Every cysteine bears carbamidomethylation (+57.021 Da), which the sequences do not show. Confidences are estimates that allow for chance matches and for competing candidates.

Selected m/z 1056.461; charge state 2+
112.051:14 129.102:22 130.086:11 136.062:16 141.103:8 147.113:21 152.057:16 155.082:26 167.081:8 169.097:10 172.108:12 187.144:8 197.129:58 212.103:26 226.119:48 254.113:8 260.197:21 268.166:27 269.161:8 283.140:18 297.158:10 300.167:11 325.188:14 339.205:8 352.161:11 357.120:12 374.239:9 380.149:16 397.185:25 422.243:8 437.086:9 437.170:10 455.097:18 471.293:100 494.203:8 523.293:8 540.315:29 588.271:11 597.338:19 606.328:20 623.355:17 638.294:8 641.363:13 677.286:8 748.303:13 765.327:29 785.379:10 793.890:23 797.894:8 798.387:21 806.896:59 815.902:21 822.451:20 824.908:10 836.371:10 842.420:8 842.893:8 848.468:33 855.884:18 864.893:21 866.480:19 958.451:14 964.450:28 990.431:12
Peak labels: y1-H2O 129.10, y1-NH3 130.09, y1 147.11, a2 187.14, b2-H2O 197.13, internal-APG 226.12, y2 260.20, b3-H2O 268.17, internal-PGAG 283.14, internal-APGA 297.16, internal-PNL 325.19, y3 374.24, internal-PGAGN 397.19, b5-H2O 422.24, y4 471.29, y5-H3PO4 540.32, y5 638.29, y6-H3PO4 641.36, y20-H3PO4^2 864.89, y9-H3PO4 866.48, y9 964.45
Leading candidate: LTAPGAGNGGGGAS[+79.9663]PGATS[+79.9663]PNLK [favoured]; LT[+79.9663]APGAGNGGGGASPGATS[+79.9663]PNLK [outside chance]

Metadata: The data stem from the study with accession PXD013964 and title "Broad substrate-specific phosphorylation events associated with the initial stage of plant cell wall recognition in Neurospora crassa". The sample originates from Neurospora crassa. Sample conditions: strain: FGSC 2489; genotype: wild type; medium: Vogel's salts, pre-grown on 2% sucrose; treatment: no carbon; time: 1 hour; extract: IMAC phosphopeptide enrichment. Spectrometer: Q Exactive.